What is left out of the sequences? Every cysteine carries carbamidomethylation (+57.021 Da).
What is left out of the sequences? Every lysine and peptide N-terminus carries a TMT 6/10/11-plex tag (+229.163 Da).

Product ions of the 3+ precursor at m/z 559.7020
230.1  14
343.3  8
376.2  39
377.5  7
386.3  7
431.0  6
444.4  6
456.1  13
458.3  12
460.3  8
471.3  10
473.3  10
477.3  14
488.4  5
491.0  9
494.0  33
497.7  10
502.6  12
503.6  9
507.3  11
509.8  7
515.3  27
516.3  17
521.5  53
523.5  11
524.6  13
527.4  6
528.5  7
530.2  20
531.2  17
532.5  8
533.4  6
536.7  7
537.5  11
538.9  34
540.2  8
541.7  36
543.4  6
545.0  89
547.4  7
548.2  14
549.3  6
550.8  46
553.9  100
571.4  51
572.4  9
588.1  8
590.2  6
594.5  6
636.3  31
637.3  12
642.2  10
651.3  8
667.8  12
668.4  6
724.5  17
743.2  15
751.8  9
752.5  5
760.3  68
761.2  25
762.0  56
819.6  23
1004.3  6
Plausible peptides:
1) LLDLKPYK (prob. 99%)
PTMs: only the fixed ones
Chemical formula: C72[13C]12H140N13[15N]3O18
Share of listed intensity explained: 21%
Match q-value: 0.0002
From protein: mRNA-capping enzyme (RNGTT, O60942)
Residues: 283-290
Observed mass: 1676.084 Da
Labelled peaks:
m/z 521.5: b5^2
m/z 571.4: b3
m/z 376.2: y1
m/z 636.3: y3
m/z 456.1: b2
m/z 637.3: y3+i
m/z 667.8: y7^2
m/z 497.7: y4^2
m/z 572.4: b3+i
m/z 651.3: b7^2
m/z 543.4: a3

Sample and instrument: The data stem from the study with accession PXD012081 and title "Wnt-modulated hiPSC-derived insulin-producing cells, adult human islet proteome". The material is from Homo sapiens. Sample details: run type: fraction series; material: hiPSC-derived pancreatic endocrine cells and adult pancreatic islets (mixed in TMT pool); extract: basic pH reversed-phase peptide fraction. Proteolysis was carried out with trypsin. Note that the data were acquired on Orbitrap Fusion with CID fragmentation. The fragment scans are low resolution (about ±0.5 m/z).